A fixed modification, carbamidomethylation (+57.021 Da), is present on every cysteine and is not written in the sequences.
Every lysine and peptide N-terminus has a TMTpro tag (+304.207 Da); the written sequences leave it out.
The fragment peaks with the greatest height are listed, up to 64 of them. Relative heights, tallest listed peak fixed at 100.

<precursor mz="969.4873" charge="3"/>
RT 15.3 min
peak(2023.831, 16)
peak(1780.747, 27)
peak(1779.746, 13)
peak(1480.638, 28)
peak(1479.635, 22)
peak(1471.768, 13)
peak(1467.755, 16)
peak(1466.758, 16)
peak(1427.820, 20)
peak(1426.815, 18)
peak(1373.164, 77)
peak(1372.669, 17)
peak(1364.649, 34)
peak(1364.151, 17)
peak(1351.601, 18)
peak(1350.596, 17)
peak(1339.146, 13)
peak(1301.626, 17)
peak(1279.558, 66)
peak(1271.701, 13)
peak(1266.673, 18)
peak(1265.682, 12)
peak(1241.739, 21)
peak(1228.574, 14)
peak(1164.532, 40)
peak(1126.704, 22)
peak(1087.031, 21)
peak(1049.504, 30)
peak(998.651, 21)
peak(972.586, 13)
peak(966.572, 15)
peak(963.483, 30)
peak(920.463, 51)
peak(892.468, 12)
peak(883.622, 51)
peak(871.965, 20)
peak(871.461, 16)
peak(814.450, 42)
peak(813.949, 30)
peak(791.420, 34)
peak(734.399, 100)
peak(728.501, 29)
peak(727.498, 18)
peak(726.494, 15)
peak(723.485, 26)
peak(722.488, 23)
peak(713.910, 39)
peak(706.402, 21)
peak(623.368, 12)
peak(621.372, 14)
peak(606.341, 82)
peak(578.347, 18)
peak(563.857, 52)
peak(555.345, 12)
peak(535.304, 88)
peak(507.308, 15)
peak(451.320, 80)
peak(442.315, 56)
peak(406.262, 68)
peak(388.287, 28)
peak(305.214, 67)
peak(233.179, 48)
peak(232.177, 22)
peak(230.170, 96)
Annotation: 451.320 y(1); 883.622 y(2); 442.315 y(2)²⁺; 998.651 y(3); 1126.704 y(4); 563.857 y(4)²⁺; 1241.739 y(5); 621.372 y(5)²⁺; 1426.815 y(7); 713.910 y(7)²⁺; 813.949 y(9)²⁺; 871.461 y(10)²⁺; 406.262 b(1); 535.304 b(2); 606.341 b(3); 734.399 b(4); 791.420 b(5); 920.463 b(6); 1049.504 b(7); 1164.532 b(8); 1279.558 b(9); 1350.596 b(10); 1479.635 b(11); 1779.746 b(14); 555.345 y(4)-NH3²⁺; 507.308 a(2); 578.347 a(3); 706.402 a(4); 892.468 a(6); 963.483 prec-NH3³⁺; 305.214 tag ion; 814.450 y(9)²⁺+i; 871.965 y(10)²⁺+i; 1351.601 b(10)+i; 1427.820 y(7)+i; 1480.638 b(11)+i; 1780.747 b(14)+i
Potential peptides:
1) TEAQGEEDDAEGQDQDKK with an M+1 precursor: probable
Backbone bonds with an ion: 16 of 17
Observed mass: 2905.440 Da (M+1 peak)
Residues the ladder does not order: G12-Q13

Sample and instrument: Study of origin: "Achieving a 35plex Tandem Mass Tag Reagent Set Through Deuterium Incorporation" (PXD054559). Source species: Homo sapiens. Experimental condition: material: cells. Proteolysis was carried out with trypsin. Frag. method: HCD.